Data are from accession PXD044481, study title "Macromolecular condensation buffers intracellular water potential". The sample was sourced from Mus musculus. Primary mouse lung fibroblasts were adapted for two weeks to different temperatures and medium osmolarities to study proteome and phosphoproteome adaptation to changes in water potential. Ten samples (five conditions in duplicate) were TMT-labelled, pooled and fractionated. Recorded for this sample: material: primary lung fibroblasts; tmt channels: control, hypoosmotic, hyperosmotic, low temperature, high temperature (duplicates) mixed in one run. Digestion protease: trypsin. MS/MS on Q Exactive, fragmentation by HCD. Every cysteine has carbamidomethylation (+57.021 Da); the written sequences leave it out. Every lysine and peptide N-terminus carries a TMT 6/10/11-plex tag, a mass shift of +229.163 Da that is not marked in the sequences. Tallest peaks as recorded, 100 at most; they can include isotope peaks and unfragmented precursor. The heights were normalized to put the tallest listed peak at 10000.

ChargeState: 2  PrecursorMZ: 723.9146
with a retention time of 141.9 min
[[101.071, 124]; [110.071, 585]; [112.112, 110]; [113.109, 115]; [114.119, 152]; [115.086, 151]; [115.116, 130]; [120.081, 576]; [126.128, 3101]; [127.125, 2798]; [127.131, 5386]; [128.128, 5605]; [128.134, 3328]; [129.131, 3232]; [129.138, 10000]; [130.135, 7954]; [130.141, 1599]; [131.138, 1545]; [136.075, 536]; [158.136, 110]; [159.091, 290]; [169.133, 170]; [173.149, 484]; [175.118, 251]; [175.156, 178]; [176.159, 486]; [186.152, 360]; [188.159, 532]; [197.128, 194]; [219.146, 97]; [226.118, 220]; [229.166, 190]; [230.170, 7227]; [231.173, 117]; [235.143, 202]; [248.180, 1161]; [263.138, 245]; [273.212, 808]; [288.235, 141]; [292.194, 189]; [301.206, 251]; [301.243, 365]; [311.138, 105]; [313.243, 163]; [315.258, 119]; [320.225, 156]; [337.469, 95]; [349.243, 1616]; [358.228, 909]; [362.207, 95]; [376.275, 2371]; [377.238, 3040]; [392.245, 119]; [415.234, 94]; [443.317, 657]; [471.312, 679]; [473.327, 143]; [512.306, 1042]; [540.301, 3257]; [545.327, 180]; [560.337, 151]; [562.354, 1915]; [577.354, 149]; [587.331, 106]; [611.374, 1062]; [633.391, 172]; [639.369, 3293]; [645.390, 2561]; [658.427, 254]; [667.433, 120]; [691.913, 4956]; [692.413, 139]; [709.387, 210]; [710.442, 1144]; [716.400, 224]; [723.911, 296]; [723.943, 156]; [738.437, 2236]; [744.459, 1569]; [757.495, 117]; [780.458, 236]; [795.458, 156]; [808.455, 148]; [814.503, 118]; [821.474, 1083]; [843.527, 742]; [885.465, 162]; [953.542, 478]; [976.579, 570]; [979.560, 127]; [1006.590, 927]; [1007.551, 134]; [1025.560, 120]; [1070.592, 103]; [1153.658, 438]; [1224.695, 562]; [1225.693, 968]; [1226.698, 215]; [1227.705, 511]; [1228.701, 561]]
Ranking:
1. FYVVM[Oxidation]WK (prob. 99%)
Mods: oxidation on M5
Elemental formula: C66[13C]8H109N11[15N]2O14S
Calculated monoisotopic mass: 1445.8147 Da
Explained intensity: 83%
Backbone bonds with an ion: 6 of 6
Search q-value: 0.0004
Residues the ladder does not order: none
Identified fragments: F immonium (120.081), reporter (126.128), reporter (127.125), reporter (127.131), reporter (128.128), reporter (128.134), reporter (129.131), reporter (129.138), reporter (130.135), reporter (130.141), reporter (131.138), Y immonium (136.075), W immonium (159.091), whole tag (230.170), whole tag iso1 (231.173), a1 (349.243), int YVV (362.207), y1 (376.275), b1 (377.238), a2 (512.306), b2 (540.301), y2-NH3 (545.327), y2 (562.354), a3 (611.374), b3 (639.369), y3-CH4SO (645.390), prec-CH4SO 2+ (691.913), prec-CH4SO 2+ iso1 (692.413), y3 (709.387), a4 (710.442), prec 2+ (723.911), b4 (738.437), y4-CH4SO (744.459), y4 (808.455), b5-CH4SO (821.474), y5-CH4SO (843.527), b5 (885.465), y6-CH4SO (1006.590), b6-CH4SO (1007.551), y6 (1070.592)